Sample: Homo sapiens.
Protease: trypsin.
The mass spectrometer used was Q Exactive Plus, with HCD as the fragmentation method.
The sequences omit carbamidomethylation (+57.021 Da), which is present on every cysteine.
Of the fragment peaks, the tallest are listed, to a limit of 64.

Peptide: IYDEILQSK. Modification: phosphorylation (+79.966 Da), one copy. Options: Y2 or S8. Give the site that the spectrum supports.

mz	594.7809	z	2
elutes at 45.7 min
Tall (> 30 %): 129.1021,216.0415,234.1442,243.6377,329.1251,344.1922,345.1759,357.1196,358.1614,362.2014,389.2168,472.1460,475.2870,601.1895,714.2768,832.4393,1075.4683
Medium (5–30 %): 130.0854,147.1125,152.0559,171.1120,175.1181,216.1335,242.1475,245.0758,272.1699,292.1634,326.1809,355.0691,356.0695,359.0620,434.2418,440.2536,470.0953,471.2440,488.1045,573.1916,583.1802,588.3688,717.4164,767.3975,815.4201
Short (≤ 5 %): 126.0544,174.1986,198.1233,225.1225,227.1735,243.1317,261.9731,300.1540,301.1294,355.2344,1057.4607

Evidence: y(2) at 234.1442, b(4) at 601.1895 and y(7) at 832.4393. Fits Y2. Does not fit S8. Position of the modification: Y2. Written out: IY[Phospho]DEILQSK.

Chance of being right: 99%
Explained peaks:
y(1)-H2O	129.1021
y(1)-NH3	130.0854
y(1)	147.1125
Y(ph) immonium	216.0415
y(2)-H2O	216.1335
internal-EI-H2O	225.1225
internal-IL	227.1735
y(2)	234.1442
internal-LQ	242.1475
internal-EI	243.1317
internal-DE	245.0758
a(2)	329.1251
y(3)-H2O	344.1922
y(3)-NH3	345.1759
internal-ILQ	355.2344
b(2)	357.1196
internal-DEI	358.1614
internal-Y[Phospho]D	359.0620
y(3)	362.2014
internal-Y[Phospho]DE-H2O	470.0953
internal-DEIL	471.2440
b(3)	472.1460
y(4)	475.2870
internal-Y[Phospho]DE	488.1045
a(4)	573.1916
b(4)-H2O	583.1802
y(5)	588.3688
b(4)	601.1895
b(5)	714.2768
y(6)	717.4164
y(7)-NH3	815.4201
y(7)	832.4393
y(8)-H2O	1057.4607
y(8)	1075.4683